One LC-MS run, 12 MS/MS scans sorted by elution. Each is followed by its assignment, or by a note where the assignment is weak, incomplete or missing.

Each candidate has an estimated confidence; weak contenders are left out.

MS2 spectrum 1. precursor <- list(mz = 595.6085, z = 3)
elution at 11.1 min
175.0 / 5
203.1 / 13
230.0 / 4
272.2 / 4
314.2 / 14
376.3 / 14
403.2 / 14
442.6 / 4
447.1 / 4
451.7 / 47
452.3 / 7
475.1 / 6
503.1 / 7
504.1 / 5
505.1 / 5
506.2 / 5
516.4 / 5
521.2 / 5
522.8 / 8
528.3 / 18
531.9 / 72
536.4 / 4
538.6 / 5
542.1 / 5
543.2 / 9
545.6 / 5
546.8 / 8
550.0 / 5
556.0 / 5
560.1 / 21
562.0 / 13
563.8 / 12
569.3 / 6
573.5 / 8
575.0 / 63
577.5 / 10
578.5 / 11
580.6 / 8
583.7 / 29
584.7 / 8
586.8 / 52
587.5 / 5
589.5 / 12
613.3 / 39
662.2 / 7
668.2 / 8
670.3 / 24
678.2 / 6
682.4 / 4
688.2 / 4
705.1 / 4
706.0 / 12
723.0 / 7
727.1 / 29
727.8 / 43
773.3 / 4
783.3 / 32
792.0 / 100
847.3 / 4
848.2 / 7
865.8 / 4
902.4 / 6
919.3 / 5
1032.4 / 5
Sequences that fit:
  TTENNYC[+57.0215]PHYEK[+229.1629] - 99%
Modified residues: carbamidomethylation on C7 and a TMT 6/10/11-plex tag on K12; Bonds covered: 9 of 11; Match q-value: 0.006; Species: Homo sapiens; Precursor neutral mass: 1783.804 Da; Stretches of unproven order: P8-H9, Y10-E11
What each peak is:
- y1, 376.3
- y3, 668.2
- y5, 902.4
- y5++, 451.7
- y6++, 531.9
- y7++, 613.3
- y8++, 670.3
- y9++, 727.8
- y10++, 792.0
- y10+++, 528.3
- y11+++, 562.0
- b2, 203.1
- b5, 560.1
- b3-H2O, 314.2
- b5-NH3, 543.2
- y4++ or y7-H2O+++, 403.2

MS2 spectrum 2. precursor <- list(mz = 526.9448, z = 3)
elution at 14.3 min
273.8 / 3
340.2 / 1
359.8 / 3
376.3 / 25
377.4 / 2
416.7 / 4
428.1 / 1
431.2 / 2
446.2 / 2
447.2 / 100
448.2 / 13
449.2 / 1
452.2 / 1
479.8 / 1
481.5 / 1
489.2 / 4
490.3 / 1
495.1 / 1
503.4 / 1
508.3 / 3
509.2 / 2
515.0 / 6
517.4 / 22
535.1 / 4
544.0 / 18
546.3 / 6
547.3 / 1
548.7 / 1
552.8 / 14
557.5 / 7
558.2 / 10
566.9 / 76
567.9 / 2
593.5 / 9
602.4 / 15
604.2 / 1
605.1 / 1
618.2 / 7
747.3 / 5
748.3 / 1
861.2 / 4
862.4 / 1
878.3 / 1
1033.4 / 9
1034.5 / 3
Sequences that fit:
  [+229.1629]-C[+57.0215]VEENN[+0.9840]GVAK[+229.1629] - 80%
  something unlisted - 20%
Precursor neutral mass: 1577.813 Da
What each peak is:
- y1, 376.3
- y2, 447.2
- y3, 546.3
- y3++, 273.8
- y5++, 359.8
- y6++, 416.7
- b2, 489.2
- b3, 618.2
- b4, 747.3
- b5, 861.2
- b7, 1033.4
- b7++, 517.4
- b8++, 566.9
- b9++, 602.4
- b7-H2O++, 508.3
- b9-H2O++, 593.5
- b8-H2O++ or b8-NH3++, 558.2
- y1 isotope, 377.4
- y2 isotope, 448.2
- b2 isotope, 490.3
- y3 isotope, 547.3
- b4 isotope, 748.3
- b5 isotope, 862.4
- b7 isotope, 1034.5

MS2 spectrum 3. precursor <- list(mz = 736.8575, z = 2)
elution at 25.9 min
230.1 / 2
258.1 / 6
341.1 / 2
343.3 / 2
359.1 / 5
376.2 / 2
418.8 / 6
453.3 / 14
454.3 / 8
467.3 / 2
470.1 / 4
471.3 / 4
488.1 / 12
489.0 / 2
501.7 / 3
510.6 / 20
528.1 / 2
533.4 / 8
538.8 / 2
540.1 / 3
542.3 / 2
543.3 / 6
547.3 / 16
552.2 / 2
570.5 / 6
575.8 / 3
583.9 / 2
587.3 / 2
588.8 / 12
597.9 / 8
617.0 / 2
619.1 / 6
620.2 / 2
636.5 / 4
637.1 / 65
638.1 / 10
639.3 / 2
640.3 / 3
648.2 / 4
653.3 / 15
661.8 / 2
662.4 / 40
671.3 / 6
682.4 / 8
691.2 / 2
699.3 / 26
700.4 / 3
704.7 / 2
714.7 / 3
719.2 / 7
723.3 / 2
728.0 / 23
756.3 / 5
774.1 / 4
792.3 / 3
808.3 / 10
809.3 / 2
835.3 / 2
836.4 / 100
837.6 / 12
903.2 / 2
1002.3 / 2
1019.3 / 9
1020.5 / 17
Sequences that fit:
  [+229.1629]-LQVEHPC[+57.0215]TEM - 99%
Modified residues: a TMT 6/10/11-plex tag on the N-terminus and carbamidomethylation on C7; Bonds covered: 8 of 9; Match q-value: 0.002; Precursor neutral mass: 1471.700 Da; Specificity: one end was not made by the enzyme; Stretches of unproven order: L1-Q2
What each peak is:
- y4, 540.1
- y5, 637.1
- y6, 774.1
- y8, 1002.3
- y8++, 501.7
- b2, 471.3
- b3, 570.5
- b4, 699.3
- b5, 836.4
- b7++, 547.3
- b8++, 597.9
- b9++, 662.4
- y5-H2O, 619.1
- y6-H2O, 756.3
- b2-H2O, 453.3
- b4-NH3, 682.4
- a4, 671.3
- parent-H2O++, 728.0
- y5-H2O isotope, 620.2
- y5 isotope, 638.1
- b4 isotope, 700.4
- b5 isotope, 837.6

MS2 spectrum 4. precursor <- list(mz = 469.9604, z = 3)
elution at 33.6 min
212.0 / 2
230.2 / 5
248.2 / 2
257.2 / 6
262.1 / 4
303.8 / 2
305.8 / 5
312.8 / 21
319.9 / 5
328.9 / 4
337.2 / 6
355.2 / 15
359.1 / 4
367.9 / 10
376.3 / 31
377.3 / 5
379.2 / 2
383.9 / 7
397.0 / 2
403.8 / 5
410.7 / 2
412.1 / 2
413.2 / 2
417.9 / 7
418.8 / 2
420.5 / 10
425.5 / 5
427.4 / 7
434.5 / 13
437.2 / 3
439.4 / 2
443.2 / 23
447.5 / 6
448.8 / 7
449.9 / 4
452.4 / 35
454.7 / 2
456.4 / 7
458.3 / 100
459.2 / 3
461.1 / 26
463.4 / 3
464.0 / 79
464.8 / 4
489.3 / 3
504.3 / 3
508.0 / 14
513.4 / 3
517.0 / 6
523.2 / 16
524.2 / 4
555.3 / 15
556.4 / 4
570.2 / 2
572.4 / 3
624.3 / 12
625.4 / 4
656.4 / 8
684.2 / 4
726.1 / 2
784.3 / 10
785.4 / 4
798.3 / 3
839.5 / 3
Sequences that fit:
  [+229.1629]-LIVTQTM[+15.9949]K[+229.1629] - 99%
Modified residues: a TMT 6/10/11-plex tag on the N-terminus, oxidation on M7 and a TMT 6/10/11-plex tag on K8; Bonds covered: 5 of 7; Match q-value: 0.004; Species: Bos taurus; Precursor neutral mass: 1406.859 Da; Specificity: one end was not made by the enzyme; Stretches of unproven order: L1-V3
What each peak is:
- y1, 376.3
- y2, 523.2
- y3, 624.3
- y3++, 312.8
- b3, 555.3
- b4, 656.4
- b5, 784.3
- b6++, 443.2
- b6-H2O++, 434.5
- parent-H2O+++, 464.0
- y1 isotope, 377.3
- b3 isotope, 556.4
- y3 isotope, 625.4
- b5 isotope, 785.4

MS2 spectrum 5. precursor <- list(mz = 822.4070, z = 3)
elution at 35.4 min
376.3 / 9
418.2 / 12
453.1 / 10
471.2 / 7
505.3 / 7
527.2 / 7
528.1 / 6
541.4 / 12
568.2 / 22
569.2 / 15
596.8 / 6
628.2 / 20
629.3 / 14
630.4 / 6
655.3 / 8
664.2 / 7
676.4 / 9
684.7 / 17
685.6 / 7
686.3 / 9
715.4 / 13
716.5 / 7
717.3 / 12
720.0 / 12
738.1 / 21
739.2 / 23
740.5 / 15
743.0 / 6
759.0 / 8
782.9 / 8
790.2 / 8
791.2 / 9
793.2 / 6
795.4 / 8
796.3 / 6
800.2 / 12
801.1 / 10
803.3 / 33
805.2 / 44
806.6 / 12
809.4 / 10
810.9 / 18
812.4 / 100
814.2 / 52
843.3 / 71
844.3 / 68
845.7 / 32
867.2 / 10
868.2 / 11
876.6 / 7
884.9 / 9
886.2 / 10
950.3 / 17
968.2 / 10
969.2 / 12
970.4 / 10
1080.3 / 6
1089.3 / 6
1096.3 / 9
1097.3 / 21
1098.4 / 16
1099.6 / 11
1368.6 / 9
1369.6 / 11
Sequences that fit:
  [+229.1629]-STPLSQPSAN[+0.9840]GVQTEGLDYDR - 80%
  [+229.1629]-STPLSQ[+0.9840]PSANGVQTEGLDYDR - 10%
Too few site-determining ions to place the modification firmly.
Species: Homo sapiens; Precursor neutral mass: 2464.199 Da
What each peak is (best match):
- y3, 453.1
- y4, 568.2
- y6, 738.1
- y7, 867.2
- y8, 968.2
- y9, 1096.3
- y12++, 684.7
- y13++, 720.0
- b2, 418.2
- b4, 628.2
- b5, 715.4
- b6, 843.3
- b12, 1369.6
- b14++, 800.2
- y5-NH3, 664.2
- y8-H2O, 950.3
- b12-H2O++, 676.4
- b13-H2O++, 740.5
- b5 isotope, 716.5

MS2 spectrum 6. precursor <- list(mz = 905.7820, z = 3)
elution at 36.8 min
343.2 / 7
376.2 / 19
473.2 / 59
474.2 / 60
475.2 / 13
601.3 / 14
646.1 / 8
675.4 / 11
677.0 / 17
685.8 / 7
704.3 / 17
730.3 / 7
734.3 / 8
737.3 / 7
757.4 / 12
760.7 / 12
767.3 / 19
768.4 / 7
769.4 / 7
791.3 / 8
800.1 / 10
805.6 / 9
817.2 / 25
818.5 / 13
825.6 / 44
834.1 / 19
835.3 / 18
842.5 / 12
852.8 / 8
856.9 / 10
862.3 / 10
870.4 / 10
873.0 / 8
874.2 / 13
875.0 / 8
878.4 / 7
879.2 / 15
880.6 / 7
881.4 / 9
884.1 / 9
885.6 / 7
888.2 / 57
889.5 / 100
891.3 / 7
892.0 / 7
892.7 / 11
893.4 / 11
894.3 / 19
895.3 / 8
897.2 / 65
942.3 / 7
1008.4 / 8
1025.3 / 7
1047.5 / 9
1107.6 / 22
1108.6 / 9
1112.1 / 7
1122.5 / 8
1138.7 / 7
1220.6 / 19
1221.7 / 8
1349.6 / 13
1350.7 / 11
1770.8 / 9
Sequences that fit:
  [+229.1629]-IMPPVQENDN[+0.9840]GNETESEQPK[+229.1629] - 50%
  [+229.1629]-IMPPVQENDNGNETESEQPK[+229.1629] via the M+1 peak - 25%
  [+229.1629]-IMPPVQENDNGN[+0.9840]ETESEQPK[+229.1629] - 10%
  something unlisted - 15%
Deamidation and a 13C precursor both add about 1 Da.
Species: Homo sapiens; Precursor neutral mass: 2714.324 Da
What each peak is (best match):
- y1, 376.2
- y2, 473.2
- y3, 601.3
- y4, 730.3
- y5, 817.2
- y7, 1047.5
- b1, 343.2
- b2, 474.2
- b5, 767.3
- b14++, 885.6
- b18++, 1122.5
- b6-NH3, 878.4
- b11-H2O++, 704.3
- b13-H2O++, 825.6
- b2 isotope, 475.2
- b5 isotope, 768.4

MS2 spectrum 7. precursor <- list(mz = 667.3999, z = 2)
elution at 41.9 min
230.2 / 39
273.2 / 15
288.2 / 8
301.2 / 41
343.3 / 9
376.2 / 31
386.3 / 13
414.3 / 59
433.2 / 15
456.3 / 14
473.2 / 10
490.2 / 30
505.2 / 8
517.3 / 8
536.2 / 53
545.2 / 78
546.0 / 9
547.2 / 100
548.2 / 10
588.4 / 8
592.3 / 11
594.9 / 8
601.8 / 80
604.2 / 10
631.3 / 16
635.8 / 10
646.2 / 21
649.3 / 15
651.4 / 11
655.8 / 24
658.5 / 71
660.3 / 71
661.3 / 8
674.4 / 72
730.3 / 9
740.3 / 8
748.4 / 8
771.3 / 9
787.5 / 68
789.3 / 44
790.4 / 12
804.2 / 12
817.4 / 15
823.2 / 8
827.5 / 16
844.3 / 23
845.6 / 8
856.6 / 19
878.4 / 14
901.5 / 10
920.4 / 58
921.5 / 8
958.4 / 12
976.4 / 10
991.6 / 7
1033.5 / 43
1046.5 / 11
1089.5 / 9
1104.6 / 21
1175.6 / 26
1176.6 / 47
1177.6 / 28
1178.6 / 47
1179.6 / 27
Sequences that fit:
  [+229.1629]-ALMELGGGK[+229.1629] - 99%
Modified residues: a TMT 6/10/11-plex tag on the N-terminus and a TMT 6/10/11-plex tag on K9; Bonds covered: 8 of 8; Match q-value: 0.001; Species: Homo sapiens; Precursor neutral mass: 1332.785 Da; Stretches of unproven order: none
What each peak is:
- y1, 376.2
- y2, 433.2
- y3, 490.2
- y4, 547.2
- y5, 660.3
- y6, 789.3
- y7, 920.4
- y8, 1033.5
- b1, 301.2
- b2, 414.3
- b3, 545.2
- b4, 674.4
- b5, 787.5
- b6, 844.3
- b7, 901.5
- b8, 958.4
- y3-NH3, 473.2
- a3, 517.3
- a4, 646.2
- a2 or y6-H2O++, 386.3
- parent-H2O++, 658.5
- y4 isotope, 548.2
- y5 isotope, 661.3
- y6 isotope, 790.4
- y7 isotope, 921.5

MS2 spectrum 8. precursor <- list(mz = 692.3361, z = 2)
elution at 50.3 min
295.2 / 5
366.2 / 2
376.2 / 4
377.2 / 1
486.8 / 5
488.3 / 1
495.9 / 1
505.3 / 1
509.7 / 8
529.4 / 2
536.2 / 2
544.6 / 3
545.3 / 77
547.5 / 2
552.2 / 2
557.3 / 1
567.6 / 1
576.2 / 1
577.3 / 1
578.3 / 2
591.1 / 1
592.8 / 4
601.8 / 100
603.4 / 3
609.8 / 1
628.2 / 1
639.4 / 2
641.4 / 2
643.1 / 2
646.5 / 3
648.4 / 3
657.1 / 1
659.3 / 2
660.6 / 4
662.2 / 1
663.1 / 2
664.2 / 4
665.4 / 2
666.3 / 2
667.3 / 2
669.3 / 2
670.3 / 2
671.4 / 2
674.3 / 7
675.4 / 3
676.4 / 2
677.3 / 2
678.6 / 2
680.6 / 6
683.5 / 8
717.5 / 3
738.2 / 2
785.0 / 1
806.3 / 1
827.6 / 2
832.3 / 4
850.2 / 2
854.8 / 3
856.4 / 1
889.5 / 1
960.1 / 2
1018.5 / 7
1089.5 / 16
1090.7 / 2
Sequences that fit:
  [+229.1629]-EESAADWALY - 90%
Modified residues: a TMT 6/10/11-plex tag on the N-terminus; Bonds covered: 5 of 9; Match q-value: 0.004; Species: Homo sapiens; Precursor neutral mass: 1382.658 Da; Specificity: one end was not made by the enzyme; Stretches of unproven order: E1-A4, L9-Y10
What each peak is:
- y2, 295.2
- b4, 646.5
- b5, 717.5
- b6, 832.3
- b7, 1018.5
- b8, 1089.5
- a3, 547.5
- parent-H2O++, 683.5
- b8 isotope, 1090.7

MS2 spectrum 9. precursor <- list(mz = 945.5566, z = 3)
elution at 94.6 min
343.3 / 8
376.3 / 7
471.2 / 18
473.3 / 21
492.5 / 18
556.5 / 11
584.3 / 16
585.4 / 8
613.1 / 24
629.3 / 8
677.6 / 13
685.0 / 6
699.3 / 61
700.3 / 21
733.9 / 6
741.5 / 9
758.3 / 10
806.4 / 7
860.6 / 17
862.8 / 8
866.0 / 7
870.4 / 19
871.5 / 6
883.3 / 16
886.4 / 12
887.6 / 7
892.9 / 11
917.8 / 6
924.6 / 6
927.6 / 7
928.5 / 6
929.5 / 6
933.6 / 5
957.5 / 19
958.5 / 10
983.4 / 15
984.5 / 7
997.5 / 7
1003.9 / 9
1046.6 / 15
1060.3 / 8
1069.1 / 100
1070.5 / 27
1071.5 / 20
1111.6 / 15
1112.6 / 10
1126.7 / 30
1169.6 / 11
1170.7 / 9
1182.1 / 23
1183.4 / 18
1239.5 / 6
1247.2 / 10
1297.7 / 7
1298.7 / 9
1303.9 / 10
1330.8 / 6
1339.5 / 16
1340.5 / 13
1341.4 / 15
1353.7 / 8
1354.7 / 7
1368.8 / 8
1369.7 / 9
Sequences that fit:
  [+229.1629]-LQLN[+0.9840]GNLQLELAQVLAQERPK[+229.1629] - 95%
  [+229.1629]-LQLNGN[+0.9840]LQLELAQVLAQERPK[+229.1629] - 5%
Too few site-determining ions to place the modification firmly.
Modified residues: a TMT 6/10/11-plex tag on the N-terminus, deamidation on N4 and a TMT 6/10/11-plex tag on K21; Bonds covered: 18 of 20; Species: Homo sapiens; Precursor neutral mass: 2833.648 Da; Stretches of unproven order: G5-N6, L7-Q8
What each peak is (best match):
- y1, 376.3
- y2, 473.3
- y3, 629.3
- y4, 758.3
- y5, 886.4
- y6, 957.5
- y7, 1070.5
- y8, 1169.6
- y9, 1297.7
- y10, 1368.8
- y10++, 685.0
- y11++, 741.5
- y12++, 806.4
- y13++, 862.8
- y17++, 1069.1
- b1, 343.3
- b2, 471.2
- b3, 584.3
- b4, 699.3
- b6, 870.4
- b8, 1111.6
- b10, 1353.7
- b10++, 677.6
- b11++, 733.9
- b19++, 1182.1
- b7 or y15++, 983.4
- b4 isotope, 700.3
- b6 isotope, 871.5
- y6 isotope, 958.5
- y7 isotope, 1071.5
- b8 isotope, 1112.6
- y8 isotope, 1170.7
- b10 isotope, 1354.7

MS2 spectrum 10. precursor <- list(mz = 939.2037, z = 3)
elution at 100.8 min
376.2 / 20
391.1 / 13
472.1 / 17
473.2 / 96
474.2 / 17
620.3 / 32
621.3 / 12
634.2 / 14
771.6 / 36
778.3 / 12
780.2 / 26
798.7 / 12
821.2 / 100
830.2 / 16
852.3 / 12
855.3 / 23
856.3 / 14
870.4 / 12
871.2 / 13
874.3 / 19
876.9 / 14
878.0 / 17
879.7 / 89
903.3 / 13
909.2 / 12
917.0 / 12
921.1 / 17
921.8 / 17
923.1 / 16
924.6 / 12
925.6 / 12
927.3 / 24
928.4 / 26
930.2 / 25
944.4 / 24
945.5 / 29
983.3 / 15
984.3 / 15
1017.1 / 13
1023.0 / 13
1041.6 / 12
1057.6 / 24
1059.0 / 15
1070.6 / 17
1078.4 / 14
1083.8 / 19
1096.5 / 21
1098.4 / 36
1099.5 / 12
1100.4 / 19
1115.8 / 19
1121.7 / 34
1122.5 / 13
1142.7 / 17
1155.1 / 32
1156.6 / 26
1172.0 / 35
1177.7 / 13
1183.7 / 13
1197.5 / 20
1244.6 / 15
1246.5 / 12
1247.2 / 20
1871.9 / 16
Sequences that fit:
  [+229.1629]-QLASLLEGTSDQSVVIPNLFPK[+229.1629] via the M+1 peak - 55%
  [+229.1629]-QLASLLEGTSDQ[+0.9840]SVVIPNLFPK[+229.1629] - 15%
  [+229.1629]-QLASLLEGTSDQSVVIPN[+0.9840]LFPK[+229.1629] - 15%
  something unlisted - 15%
Deamidation and a 13C precursor both add about 1 Da.
Species: Homo sapiens; Precursor neutral mass: 2814.589 Da (M+1 peak)
What each peak is (best match):
- y1, 376.2
- y2, 473.2
- y3, 620.3
- y6, 944.4
- y7, 1057.6
- y8, 1156.6
- b6, 855.3
- b9, 1142.7
- b13++, 780.2
- b15++, 879.7
- b19++, 1098.4
- b20++, 1172.0
- b13-H2O++, 771.6
- b14-H2O++, 821.2
- b15-H2O++, 870.4
- b8 or b18++, 1041.6
- y2 isotope, 474.2
- y3 isotope, 621.3
- b6 isotope, 856.3

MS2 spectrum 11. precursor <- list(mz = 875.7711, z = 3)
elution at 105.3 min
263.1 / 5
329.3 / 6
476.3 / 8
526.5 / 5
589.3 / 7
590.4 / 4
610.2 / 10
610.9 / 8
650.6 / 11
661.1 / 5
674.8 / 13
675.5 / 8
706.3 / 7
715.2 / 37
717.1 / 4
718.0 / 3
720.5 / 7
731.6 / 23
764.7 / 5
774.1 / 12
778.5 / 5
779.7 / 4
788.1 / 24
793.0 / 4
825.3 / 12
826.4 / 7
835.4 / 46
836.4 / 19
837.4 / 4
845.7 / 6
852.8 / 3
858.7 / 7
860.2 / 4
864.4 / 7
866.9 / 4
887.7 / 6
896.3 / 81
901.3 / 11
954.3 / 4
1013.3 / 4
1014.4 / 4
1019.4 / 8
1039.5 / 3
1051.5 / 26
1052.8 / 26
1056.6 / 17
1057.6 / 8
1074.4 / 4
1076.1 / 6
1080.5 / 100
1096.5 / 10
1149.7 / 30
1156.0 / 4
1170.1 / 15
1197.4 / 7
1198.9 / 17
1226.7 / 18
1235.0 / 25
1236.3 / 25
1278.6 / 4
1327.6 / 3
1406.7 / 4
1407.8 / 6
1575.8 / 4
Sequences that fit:
  [+229.1629]-VFIMDSC[+57.0215]DELIPEYLNFIR, carrying a sodium ion in place of a proton (+21.982 Da) at an undetermined site - 90%
Species: Homo sapiens; Precursor neutral mass: 2624.291 Da
What each peak is:
- y6, 825.3
- y7, 954.3
- y8, 1051.5
- y8++, 526.5
- y11++, 715.2
- y14++, 896.3
- y16++, 1019.4
- b1, 329.3
- b2, 476.3
- b3, 589.3
- b4, 720.5
- b5, 835.4
- b8, 1197.4
- b9++, 674.8
- b10++, 731.6
- b11++, 788.1
- b13++, 901.3
- b3 isotope, 590.4
- y6 isotope, 826.4

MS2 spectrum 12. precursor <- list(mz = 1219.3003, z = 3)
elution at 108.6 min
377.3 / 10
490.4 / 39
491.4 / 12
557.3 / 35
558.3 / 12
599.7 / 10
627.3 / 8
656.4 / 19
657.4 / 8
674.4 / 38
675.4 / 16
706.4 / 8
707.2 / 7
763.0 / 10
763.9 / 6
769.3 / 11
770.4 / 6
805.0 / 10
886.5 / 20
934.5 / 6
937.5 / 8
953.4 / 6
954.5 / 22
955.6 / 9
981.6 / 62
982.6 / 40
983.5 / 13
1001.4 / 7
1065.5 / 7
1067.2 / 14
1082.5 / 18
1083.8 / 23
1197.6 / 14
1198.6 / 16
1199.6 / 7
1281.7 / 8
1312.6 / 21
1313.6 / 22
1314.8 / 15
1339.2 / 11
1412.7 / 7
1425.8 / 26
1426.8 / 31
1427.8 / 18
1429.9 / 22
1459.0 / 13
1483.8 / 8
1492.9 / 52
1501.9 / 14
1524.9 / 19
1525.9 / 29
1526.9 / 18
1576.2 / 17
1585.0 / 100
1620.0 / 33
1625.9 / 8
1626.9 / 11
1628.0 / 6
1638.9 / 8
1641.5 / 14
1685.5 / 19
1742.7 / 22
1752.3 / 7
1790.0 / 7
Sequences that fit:
  [+229.1629]-FLPSPPLPSDMLTYTELVLDDQGQLVHMNR - 99%
Modified residues: a TMT 6/10/11-plex tag on the N-terminus; Bonds covered: 14 of 29; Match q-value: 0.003; Species: Homo sapiens; Precursor neutral mass: 3654.879 Da; Specificity: one end was not made by the enzyme; Stretches of unproven order: P3-S4, P5-L7, P8-M11, L12-T13, T15-V18, G23-Q24, L25-V26, H27-R30
What each peak is:
- y4, 557.3
- y6, 769.3
- y8, 954.5
- y9, 1082.5
- y10, 1197.6
- y11, 1312.6
- y12, 1425.8
- y16++, 934.5
- b1, 377.3
- b2, 490.4
- b4, 674.4
- b7, 981.6
- b11++, 706.4
- b13, 1625.9
- y8-NH3, 937.5
- y9-NH3, 1065.5
- y5 or b4-H2O, 656.4
- y13++ or b12++, 763.0
- b12 or y13, 1524.9
- b2 isotope, 491.4
- y4 isotope, 558.3
- b4 isotope, 675.4
- y6 isotope, 770.4
- y8 isotope, 955.6
- b7 isotope, 982.6

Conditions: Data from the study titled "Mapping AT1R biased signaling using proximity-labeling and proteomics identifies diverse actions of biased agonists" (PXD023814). The biological source of the sample is Homo sapiens. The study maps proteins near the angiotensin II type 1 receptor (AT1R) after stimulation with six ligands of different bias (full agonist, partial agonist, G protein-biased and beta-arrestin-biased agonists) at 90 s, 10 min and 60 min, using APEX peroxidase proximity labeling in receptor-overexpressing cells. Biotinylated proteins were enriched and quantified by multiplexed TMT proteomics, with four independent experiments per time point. Conditions of this sample: material: cells (streptavidin-enriched proximity-labeled proteins); genotype: doxycycline-inducible AT1R-APEX overexpression; extract: biotin-streptavidin enrichment; method: TMT multiplexed labeling, Orbitrap. Proteins were cut into peptides with trypsin. Dissociation method: CID. MS2 resolution: low (0.5 m/z tolerance).